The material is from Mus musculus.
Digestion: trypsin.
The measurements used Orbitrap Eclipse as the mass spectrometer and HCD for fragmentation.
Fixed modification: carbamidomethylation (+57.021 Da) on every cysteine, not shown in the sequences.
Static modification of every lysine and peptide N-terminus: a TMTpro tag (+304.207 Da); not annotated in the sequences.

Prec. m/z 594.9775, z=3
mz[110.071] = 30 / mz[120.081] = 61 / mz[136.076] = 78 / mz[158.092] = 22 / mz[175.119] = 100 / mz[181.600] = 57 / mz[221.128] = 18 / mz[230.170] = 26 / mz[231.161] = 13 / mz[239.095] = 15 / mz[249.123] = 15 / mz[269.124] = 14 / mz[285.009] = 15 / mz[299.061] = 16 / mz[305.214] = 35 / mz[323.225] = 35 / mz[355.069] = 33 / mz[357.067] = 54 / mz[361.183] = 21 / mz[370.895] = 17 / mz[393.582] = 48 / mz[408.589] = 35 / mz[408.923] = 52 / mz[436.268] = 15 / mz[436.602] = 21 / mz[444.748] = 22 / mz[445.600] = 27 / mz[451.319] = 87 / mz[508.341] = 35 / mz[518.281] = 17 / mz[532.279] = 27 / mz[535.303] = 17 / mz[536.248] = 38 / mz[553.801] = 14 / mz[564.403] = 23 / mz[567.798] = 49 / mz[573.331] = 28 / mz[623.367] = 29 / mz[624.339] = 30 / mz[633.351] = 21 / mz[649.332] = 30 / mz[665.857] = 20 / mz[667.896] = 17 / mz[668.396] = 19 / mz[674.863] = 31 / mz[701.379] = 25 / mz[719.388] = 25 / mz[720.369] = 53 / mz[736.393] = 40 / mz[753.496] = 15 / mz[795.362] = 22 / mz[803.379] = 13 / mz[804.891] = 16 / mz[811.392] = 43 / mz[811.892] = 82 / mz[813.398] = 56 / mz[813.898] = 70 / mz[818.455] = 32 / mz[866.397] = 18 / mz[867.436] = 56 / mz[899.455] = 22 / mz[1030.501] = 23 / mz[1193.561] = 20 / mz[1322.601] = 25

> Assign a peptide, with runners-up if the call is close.
REYYFAITMER (very high, 99%)

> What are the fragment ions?
F immonium at 120.081, Y immonium at 136.076, y1-NH3 at 158.092, y1 at 175.119, b1 2+ at 231.161, cleaved tag at 305.214, b5 2+ at 532.279, y4 at 536.248, b6 2+ at 567.798, b2-NH3 at 573.331, b7 2+ at 624.339, y5 at 649.332, b8-H2O 2+ at 665.857, b8 2+ at 674.863, y6 at 720.369, b3-NH3 at 736.393, y7 at 867.436, b4-NH3 at 899.455, y8 at 1030.501, y9 at 1193.561, y10 at 1322.601